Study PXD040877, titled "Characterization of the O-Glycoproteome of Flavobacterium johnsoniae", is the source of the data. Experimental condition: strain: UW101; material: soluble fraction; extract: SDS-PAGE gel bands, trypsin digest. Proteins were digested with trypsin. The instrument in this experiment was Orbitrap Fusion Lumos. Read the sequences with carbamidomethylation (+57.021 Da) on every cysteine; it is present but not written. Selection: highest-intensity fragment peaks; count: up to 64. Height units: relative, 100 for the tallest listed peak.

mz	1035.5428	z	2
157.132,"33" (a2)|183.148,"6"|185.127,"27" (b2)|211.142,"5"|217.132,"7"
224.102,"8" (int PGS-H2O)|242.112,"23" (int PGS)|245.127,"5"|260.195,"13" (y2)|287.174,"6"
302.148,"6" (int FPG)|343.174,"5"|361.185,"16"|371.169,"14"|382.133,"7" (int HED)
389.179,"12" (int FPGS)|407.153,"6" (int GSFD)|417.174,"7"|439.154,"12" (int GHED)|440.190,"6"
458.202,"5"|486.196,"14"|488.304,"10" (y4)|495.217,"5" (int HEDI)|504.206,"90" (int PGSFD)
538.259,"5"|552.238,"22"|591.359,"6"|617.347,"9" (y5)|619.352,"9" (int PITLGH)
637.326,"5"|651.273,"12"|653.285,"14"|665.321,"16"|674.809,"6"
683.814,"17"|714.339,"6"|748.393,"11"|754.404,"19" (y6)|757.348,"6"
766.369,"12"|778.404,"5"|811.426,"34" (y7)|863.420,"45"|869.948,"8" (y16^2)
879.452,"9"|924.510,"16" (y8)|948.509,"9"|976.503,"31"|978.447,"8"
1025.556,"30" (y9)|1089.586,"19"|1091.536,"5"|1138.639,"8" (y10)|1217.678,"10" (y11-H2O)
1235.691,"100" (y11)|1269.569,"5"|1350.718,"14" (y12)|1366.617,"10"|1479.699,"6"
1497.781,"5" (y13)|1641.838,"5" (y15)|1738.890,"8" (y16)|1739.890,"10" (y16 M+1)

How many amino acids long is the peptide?
The peptide has 19 residues.

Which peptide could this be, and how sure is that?
AIFPGSFDPITLGHEDIIK
Est. probability: 99%

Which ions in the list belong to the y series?
y2, y4, y5, y6, y7, y8, y9, y10, y11, y12, y13, y15 and y16.

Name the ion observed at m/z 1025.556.
It is y9 at m/z 1025.556: the last 9 residues (TLGHEDIIK), charge 1+.